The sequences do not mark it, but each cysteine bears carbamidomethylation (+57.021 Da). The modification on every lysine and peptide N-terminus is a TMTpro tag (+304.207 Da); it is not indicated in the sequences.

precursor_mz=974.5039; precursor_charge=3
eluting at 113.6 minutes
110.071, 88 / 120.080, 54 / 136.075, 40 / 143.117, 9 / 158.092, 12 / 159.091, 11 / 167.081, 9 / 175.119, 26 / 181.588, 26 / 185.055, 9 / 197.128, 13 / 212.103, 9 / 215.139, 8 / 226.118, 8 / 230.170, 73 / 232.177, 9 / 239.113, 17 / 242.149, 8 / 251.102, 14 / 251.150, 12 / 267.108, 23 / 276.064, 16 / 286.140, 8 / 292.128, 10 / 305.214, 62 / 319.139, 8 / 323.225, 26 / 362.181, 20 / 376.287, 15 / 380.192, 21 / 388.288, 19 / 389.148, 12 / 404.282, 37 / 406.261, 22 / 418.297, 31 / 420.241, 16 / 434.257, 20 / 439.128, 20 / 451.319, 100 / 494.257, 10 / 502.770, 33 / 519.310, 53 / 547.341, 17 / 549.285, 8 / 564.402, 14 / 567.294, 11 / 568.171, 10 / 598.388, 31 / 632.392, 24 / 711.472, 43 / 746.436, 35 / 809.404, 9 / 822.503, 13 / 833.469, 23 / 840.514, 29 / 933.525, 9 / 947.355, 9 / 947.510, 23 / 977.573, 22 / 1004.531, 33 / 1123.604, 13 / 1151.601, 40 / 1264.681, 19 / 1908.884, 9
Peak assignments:
| m/z | ion |
|---|---|
| 451.319 | y1 |
| 598.388 | y2 |
| 711.472 | y3 |
| 840.514 | y4 |
| 977.573 | y5 |
| 404.282 | b1 |
| 519.310 | b2 |
| 632.392 | b3 |
| 746.436 | b4 |
| 833.469 | b5 |
| 947.510 | b6 |
| 1004.531 | b7 |
| 1151.601 | b8 |
| 1264.681 | b9 |
| 822.503 | y4-H2O |
| 376.287 | a1 |
| 1123.604 | a8 |
| 239.113 | internal HE-CO |
| 251.150 | internal LH |
| 267.108 | internal HE |
| 276.064 | internal CD |
| 319.139 | internal NGF |
| 362.181 | internal ELH-H2O |
| 380.192 | internal ELH |
| 389.148 | internal ICD |
| 439.128 | internal CDY |
| 568.171 | internal CDYE |
| 110.071 | immonium H |
| 120.080 | immonium F |
| 136.075 | immonium Y |
| 305.214 | whole tag |
Assignment: VDLNSNGFICDYELHELFK
Chance of being right: 99%
Alternatives: nothing close
Modifications: only the fixed ones
Formula: C120[13C]14H203N27[15N]4O39S
Explained intensity: 65%
Bonds covered: 14 of 18
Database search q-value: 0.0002
Protein: Plastin-3 (Pls3, Q99K51)

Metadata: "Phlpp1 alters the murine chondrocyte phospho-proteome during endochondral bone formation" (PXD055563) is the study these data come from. The sample was taken from Mus musculus. Recorded for this sample: material: chondrocytes; extract: total protein (unenriched); fraction: 05. The digesting enzyme was trypsin. The spectra were recorded on Orbitrap Fusion Lumos.